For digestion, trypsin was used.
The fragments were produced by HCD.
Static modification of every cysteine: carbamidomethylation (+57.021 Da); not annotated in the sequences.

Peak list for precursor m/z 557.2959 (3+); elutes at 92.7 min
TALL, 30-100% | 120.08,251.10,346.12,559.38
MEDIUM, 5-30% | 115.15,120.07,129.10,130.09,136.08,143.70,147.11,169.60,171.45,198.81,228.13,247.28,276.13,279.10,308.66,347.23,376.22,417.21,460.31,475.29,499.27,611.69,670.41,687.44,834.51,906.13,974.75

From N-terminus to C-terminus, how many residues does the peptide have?
It contains 14 residues.

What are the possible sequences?
DYTEDVLFQVLSLK - near certain, 99%

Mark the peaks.
imm F at 120.08, y1-H2O at 129.10, y1-NH3 at 130.09, imm Y at 136.08, y1 at 147.11, int QV at 228.13, a2 at 251.10, int FQ at 276.13, b2 at 279.10, int TED at 346.12, y3 at 347.23, y4 at 460.31, y5 at 559.38, y6-NH3 at 670.41, y6 at 687.44, y7 at 834.51

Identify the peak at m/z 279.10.
m/z 279.10 represents b2, namely the first 2 residues (DY), charge 1+.

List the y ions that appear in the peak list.
y1, y3, y4, y5, y6 and y7.

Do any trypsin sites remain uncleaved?
None present.